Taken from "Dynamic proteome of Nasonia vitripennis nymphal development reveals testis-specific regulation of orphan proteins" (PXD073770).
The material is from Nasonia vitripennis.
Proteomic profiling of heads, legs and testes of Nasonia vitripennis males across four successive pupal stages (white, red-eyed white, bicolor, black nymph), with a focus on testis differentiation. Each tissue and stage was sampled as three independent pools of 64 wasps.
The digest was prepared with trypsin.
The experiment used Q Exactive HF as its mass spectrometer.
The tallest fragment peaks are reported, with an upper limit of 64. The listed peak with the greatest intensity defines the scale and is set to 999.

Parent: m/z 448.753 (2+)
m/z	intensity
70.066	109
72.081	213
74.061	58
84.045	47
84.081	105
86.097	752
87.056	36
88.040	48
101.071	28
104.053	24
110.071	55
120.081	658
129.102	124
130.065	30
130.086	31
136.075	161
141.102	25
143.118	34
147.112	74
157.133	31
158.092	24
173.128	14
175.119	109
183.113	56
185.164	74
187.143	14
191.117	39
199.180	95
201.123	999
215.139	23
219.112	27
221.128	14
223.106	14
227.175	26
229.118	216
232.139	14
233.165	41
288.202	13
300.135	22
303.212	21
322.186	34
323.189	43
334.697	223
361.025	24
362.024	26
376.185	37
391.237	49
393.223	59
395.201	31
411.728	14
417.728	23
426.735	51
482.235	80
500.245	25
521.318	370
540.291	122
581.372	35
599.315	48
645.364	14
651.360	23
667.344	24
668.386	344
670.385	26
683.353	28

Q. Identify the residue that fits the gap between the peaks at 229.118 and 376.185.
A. The step is 147.067; phenylalanine (F) has residue mass 147.068 and matches it.

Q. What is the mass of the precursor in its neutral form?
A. 895.491 Da, obtained as 2 × (m/z − 1.00728).

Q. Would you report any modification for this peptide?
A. None to report.

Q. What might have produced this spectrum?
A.
- DLFAFRK, fairly confident

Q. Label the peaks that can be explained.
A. 84.081: immonium K-17; 86.097: immonium L/I; 88.040: a1; 120.081: immonium F; 129.102: y1-18; 130.086: y1-17; 147.112: y1; 191.117: internal FA-28; 201.123: a2; 219.112: internal FA; 229.118: b2; 303.212: y2; 334.697: y5^2+; 376.185: b3; 391.237: y6^2+; 521.318: y4; 651.360: y5-17; 668.386: y5

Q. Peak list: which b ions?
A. b2 and b3.